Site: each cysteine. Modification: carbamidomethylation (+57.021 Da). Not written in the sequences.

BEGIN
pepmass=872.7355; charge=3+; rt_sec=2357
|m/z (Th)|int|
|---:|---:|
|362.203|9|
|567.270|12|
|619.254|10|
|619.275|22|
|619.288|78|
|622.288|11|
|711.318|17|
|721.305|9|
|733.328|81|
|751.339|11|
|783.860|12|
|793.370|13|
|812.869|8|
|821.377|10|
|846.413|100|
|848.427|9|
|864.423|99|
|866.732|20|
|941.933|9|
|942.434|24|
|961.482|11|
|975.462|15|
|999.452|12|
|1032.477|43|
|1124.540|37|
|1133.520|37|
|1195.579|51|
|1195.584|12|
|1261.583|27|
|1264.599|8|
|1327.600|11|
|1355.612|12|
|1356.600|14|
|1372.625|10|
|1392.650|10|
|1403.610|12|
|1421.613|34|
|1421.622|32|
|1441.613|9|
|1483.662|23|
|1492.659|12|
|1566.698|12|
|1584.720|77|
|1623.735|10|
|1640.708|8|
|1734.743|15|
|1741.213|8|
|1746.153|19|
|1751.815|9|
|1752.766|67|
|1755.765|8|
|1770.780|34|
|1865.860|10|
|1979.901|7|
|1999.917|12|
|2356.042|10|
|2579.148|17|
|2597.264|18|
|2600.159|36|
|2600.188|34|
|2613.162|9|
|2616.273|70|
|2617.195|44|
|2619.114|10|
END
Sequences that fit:
#1 SLYHYSIPYACQTGQ[+0.9840]INPCTNK 0.98
Molecular formula: C114H170N30O37S2 | Theoretical neutral mass: 2615.1785 Da | Share of listed intensity explained: 69% | Bonds covered: 14 of 21 | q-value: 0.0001 | Source protein: Uncharacterized protein (D1632_17050, A0A3M7L5L1) | Position in protein: 275-296 | Neutral mass: 2615.185 Da | Order taken from the database: S1-S6, P18-C19, N21-K22
What each peak is: 362.203 [y3+], 567.270 [y10++], 619.288 [y5+], 622.288 [y11-H2O++], 711.318 [y12++], 733.328 [y6+], 751.339 [b6+], 783.860 [b13-H2O++], 812.869 [b14-NH3++], 821.377 [b14++], 846.413 [y7+], 864.423 [b7+], 866.732 [precursor-H2O+++], 942.434 [b16++], 961.482 [b8+], 975.462 [y8+], 999.452 [b17++], 1032.477 [y9+], 1124.540 [b9+], 1133.520 [y10+], 1195.579 [b10+], 1261.583 [y11+], 1355.612 [b11+], 1403.610 [y12-H2O+], 1421.613 [y12+], 1483.662 [b12+], 1492.659 [y13+], 1566.698 [b13-H2O+], 1584.720 [b13+], 1623.735 [b14-H2O+], 1734.743 [y15-H2O+], 1752.766 [y15+], 1770.780 [b15+], 1865.860 [y16+], 1979.901 [b17-H2O+], 2356.042 [b20+]

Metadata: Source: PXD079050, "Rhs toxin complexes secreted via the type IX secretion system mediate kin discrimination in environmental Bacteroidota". The sample was sourced from Chryseobacterium nematophagum. Sample details: material: culture supernatant (secreted proteins); genotype: wild type; time: overnight culture; extract: TCA precipitation. The peptides result from digestion with trypsin. Note that the instrument was timsTOF HT.